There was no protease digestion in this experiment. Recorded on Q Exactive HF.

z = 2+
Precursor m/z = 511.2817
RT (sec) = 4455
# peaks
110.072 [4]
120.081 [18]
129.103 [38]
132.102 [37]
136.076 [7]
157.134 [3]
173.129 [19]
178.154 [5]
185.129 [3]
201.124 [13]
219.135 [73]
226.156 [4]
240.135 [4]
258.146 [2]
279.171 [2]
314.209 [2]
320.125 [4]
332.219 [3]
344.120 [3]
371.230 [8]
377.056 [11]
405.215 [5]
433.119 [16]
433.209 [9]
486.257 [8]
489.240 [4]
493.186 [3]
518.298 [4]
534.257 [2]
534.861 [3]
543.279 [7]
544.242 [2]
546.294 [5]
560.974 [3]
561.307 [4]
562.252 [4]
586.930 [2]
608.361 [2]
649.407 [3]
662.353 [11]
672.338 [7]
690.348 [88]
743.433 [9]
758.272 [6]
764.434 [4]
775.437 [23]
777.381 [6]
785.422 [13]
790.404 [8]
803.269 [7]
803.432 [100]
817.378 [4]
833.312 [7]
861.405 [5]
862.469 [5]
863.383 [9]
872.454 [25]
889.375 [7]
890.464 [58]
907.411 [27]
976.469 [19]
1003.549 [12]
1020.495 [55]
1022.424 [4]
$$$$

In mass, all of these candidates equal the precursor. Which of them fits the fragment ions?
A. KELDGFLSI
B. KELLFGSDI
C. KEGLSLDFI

A, KELDGFLSI.

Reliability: almost certain
Fragment assignments:
ion	m/z
y1	132.102
y2	219.135
y3	332.219
b2	258.146
b3	371.230
b4	486.257
b5	543.279
b6	690.348
b7	803.432
b8	890.464
y2-H2O	201.124
y3-H2O	314.209
y5-H2O	518.298
b2-H2O	240.135
b6-H2O	672.338
b7-H2O	785.422
b8-H2O	872.454
a6	662.353
a7	775.437
a8	862.469
internal-DGF	320.125
internal-GFLS	405.215
internal-LDGF	433.209
F immonium	120.081